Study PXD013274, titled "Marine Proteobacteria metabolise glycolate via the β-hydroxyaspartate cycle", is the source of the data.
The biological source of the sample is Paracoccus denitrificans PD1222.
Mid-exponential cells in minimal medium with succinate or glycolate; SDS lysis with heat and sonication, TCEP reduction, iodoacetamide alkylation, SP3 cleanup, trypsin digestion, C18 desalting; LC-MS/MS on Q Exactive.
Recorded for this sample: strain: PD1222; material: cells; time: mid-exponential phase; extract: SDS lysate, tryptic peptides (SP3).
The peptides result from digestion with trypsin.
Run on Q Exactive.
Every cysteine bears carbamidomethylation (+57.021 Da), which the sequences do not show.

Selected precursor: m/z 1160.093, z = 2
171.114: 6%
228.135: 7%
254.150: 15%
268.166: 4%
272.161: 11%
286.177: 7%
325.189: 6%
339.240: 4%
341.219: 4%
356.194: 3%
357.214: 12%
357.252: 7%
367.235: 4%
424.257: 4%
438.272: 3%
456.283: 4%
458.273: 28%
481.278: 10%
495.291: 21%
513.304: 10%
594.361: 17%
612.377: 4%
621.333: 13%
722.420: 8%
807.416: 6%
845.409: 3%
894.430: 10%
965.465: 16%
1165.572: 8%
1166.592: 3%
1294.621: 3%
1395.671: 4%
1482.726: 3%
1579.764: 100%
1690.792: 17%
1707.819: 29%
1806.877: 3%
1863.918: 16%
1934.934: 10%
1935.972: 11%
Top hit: VATIAGVQPSTESIASGEYPVSR
Chance of being right: 99%
Modified residues: none | Elemental formula: C100H163N27O36 | Cleavages seen: 15 of 22 | Precursor neutral mass: 2318.171 Da
Fragment matches: 1579.764 [y15], 1707.819 [y16], 458.273 [y4], 495.291 [b6-H2O], 1690.792 [y16-NH3], 594.361 [b7-H2O], 1863.918 [y18], 965.465 [y9], 254.150 [b3-H2O], 621.333 [y5], 357.214 [internal ATIA], 272.161 [b3], 513.304 [b6], 1934.934 [y19], 894.430 [y8], 722.420 [b8-H2O], 1165.572 [y11], 228.135 [internal VQ], 286.177 [internal ATI], 171.114 [b2], 325.189 [internal VQP], 367.235 [b4-H2O], 1395.671 [y13], 341.219 [internal IAGV], 612.377 [b7], 268.166 [internal ATI-H2O], 456.283 [b5], 1482.726 [y14], 1294.621 [y12], 438.272 [b5-H2O], 356.194 [internal AGVQ], 1806.877 [y17], 845.409 [y16-H2O 2+]